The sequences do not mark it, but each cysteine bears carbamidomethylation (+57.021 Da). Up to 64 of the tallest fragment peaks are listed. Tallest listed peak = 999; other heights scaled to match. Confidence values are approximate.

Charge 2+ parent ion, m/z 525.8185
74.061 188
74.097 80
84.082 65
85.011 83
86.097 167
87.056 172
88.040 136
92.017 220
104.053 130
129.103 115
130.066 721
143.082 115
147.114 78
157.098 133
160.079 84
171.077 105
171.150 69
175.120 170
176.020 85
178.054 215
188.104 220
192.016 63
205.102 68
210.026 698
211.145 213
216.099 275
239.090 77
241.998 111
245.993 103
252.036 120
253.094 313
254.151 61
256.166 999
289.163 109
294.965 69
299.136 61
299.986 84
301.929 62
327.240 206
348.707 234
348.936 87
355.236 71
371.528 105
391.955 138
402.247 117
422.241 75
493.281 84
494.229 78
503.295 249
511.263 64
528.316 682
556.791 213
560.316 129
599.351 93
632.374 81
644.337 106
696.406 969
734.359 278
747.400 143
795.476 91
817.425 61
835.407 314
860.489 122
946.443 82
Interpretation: VGVVPAPGVAGK - confident, 99%
Modifications: none
Elemental formula: C48H83N13O13
Intensity explained: 34%
Cleavages seen: 6 of 11
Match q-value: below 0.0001
Neutral mass: 1049.622 Da
Peak annotations: y1 = 147.114, y6 = 528.316, y7 = 599.351, y8 = 696.406, y8^2 = 348.707, y9 = 795.476, b2 = 157.098, b3 = 256.166, b4 = 355.236, a2 = 129.103, a4 = 327.240, internal PGV = 254.151, internal PAPGV = 422.241, internal PAPGVA = 493.281, immonium K-17 = 84.082

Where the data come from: Protease: trypsin. The spectra were recorded on Q Exactive.